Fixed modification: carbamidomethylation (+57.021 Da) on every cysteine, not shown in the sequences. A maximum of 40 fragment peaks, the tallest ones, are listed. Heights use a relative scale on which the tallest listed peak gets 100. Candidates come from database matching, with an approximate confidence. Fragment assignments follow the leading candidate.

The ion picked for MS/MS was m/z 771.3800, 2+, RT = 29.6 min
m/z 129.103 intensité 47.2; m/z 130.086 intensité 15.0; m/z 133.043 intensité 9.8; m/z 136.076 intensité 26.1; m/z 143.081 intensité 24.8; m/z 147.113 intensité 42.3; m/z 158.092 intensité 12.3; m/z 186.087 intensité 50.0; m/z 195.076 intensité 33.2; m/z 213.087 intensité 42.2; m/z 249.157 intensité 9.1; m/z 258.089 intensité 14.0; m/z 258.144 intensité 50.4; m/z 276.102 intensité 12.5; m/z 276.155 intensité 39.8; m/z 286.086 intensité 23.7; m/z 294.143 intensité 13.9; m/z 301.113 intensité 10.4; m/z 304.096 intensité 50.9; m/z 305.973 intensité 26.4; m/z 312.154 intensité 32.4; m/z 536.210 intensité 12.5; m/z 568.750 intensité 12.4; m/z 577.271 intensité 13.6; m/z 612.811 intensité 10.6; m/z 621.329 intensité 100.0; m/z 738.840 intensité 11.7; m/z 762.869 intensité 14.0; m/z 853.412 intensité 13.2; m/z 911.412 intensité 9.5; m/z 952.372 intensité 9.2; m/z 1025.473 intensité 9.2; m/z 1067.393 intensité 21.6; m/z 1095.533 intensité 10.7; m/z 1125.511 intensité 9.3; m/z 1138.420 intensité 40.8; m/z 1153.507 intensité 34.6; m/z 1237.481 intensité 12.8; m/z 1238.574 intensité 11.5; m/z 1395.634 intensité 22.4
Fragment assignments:
- 147.113: y1+ +K
- 276.155: y2+ +E
- 621.329: y10++
- 186.087: b2+ +NA
- 301.113: b3+ +D
- 911.412: b8+
- 1025.473: b9+ +N
- 1153.507: b10+ +Q
- 577.271: b10++
- 1395.634: b12+ +IE
- 129.103: y1-H2O+
- 130.086: y1-NH3+
- 258.144: y2-H2O+
- 612.811: y10-NH3++
- 568.750: b10-NH3++
- 158.092: a2+
- 762.869: precursor-NH3++
- 213.087: internal DP
Interpretation: NADPERVENQIEK (confident, 99%)
Chemical formula: C63H104N20O25
Cleavages seen: 7 of 12
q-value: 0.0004
Protein's organism: Homo sapiens
Order not shown by the fragments: N1-A2, P4-E8

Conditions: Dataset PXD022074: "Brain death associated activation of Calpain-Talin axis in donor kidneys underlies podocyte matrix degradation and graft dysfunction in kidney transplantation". This sample is of Homo sapiens origin. Sample details: run type: fraction series; material: kidney cortex biopsy, pooled; fraction: gel slice 11. Peptides were produced with trypsin as the protease. These spectra were measured on Q Exactive HF.